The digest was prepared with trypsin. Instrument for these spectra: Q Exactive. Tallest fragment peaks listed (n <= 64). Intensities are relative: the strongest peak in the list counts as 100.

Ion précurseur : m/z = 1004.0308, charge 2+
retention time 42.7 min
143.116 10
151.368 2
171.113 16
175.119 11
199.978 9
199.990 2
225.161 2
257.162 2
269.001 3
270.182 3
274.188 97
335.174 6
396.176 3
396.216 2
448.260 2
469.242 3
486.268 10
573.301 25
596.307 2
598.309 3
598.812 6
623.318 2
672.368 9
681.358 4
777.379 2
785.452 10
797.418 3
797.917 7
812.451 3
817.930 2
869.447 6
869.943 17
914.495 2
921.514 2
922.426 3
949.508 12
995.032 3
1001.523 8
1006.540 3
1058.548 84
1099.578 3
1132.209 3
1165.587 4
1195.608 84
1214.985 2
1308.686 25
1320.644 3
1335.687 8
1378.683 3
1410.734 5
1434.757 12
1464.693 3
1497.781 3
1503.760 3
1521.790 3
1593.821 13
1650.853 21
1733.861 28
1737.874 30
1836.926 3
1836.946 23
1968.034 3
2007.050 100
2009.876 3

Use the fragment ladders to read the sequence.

The uncharged mass of the precursor at m/z 1004.0308 (2+) is 2006.047 Da.

y series | from C-terminus | start H2O + H+ (19.018):
y1 175.119: +156.101 = R
y2 274.188: +99.069 = V
y4 486.268: +212.080 = a gap consistent with D + P
y5 573.301: +87.033 = S
y6 672.368: +99.067 = V
y7 785.452: +113.084 = L/I
y8 914.495: +129.043 = E
y9 1001.523: +87.028 = S
y10 1058.548: +57.025 = G
y11 1195.608: +137.060 = H
y12 1308.686: +113.078 = L/I
y(n) 1593.821: +285.135 = a gap consistent with E + R, or V + W
y(n) 1650.853: +57.032 = G
y(n) 1737.874: +87.021 = S
y(n) 1836.946: +99.072 = V
Remainder from the last y ion to MH+: 170.11 = a gap consistent with A + V, or G + L/I

The b ladder begins at 1.007 (a proton) and is read from the N-terminus:
b2 171.113: +170.106 = a gap consistent with A + V, or G + L/I
b3 270.182: +99.069 = V
b(n) 812.451: +542.269 = an unread stretch
b(n) 949.508: +137.057 = H
b(n) 1006.540: +57.032 = G
b(n) 1335.687: +329.147 = an unread stretch
b(n) 1434.757: +99.070 = V
b(n) 1521.790: +87.033 = S
b(n) 1733.861: +212.071 = a gap consistent with D + P
From the last b ion to the whole peptide (MH+ - H2O): 255.18 = a gap consistent with R + V

From these steps alone: <gap 170.106>VSG<gap 285.135>LHGSELVS<gap 212.071>VR. Mass does not tell L from I, so L stands for either.

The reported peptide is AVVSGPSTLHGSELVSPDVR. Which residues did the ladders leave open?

170.106: AV, 170.106 by calculation
285.135: PST, 285.132 by calculation
212.071: PD, 212.080 by calculation
Total: 2006.043 Da calculated, 2006.047 Da from the precursor.

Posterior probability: 99%
Fragment annotation: 143.116 a2 | 171.113 b2 | 175.119 y1 | 257.162 y2-NH3 | 270.182 b3 | 274.188 y2 | 469.242 y4-NH3 | 486.268 y4 | 573.301 y5 | 672.368 y6 | 681.358 b8-H2O | 785.452 y7 | 797.418 y15++ | 812.451 b9 | 869.447 y17++ | 914.495 y8 | 921.514 a10 | 949.508 b10 | 995.032 parent-H2O++ | 1001.523 y9 | 1006.540 b11 | 1058.548 y10 | 1195.608 y11 | 1308.686 y12 | 1335.687 b14 | 1434.757 b15 | 1503.760 b16-H2O | 1521.790 b16 | 1593.821 y15 | 1650.853 y16 | 1733.861 b18 | 1737.874 y17 | 1836.946 y18 | 2007.050 parent